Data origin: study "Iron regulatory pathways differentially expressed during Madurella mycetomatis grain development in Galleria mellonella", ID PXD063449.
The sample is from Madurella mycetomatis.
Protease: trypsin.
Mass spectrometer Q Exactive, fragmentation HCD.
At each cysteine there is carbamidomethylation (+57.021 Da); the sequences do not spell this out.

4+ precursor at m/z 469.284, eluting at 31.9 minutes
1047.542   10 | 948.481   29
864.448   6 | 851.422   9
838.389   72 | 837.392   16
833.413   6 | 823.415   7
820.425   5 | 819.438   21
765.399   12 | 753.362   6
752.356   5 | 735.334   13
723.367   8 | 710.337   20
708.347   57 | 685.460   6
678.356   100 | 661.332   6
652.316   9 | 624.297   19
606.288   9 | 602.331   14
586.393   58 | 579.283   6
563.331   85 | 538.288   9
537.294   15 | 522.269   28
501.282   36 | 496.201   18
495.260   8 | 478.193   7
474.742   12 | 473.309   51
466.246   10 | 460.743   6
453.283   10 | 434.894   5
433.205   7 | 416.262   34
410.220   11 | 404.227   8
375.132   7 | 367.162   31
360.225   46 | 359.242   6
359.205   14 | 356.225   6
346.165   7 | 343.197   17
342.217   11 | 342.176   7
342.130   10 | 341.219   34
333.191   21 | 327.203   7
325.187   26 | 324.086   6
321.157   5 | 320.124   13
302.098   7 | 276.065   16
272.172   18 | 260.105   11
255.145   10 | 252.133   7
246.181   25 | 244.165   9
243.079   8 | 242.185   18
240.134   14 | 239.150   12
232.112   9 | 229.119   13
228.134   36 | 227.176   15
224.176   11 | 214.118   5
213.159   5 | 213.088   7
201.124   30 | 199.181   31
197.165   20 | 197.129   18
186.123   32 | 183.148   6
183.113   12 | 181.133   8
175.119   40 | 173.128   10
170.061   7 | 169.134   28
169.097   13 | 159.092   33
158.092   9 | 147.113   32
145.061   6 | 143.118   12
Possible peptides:
- KIPVQKPGPDEVLINVK 90%
Formula: C86H148N22O24
Monoisotopic mass: 1873.1037 Da
Bond coverage: 7 of 16
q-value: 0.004
From protein: alcohol dehydrogenase (MMYC01_200737, A0A175WGF1)
Position in protein: 26-42
Observed mass: 1873.107 Da
Order not shown by the fragments: K1-I2, P3-E11
Matched peaks: {"147.113": "y1", "224.176": "b2-H2O", "242.185": "b2", "246.181": "y2", "343.197": "y3-NH3", "360.225": "y3", "416.262": "b8-NH3^2+", "473.309": "y4", "586.393": "y5", "685.460": "y6"}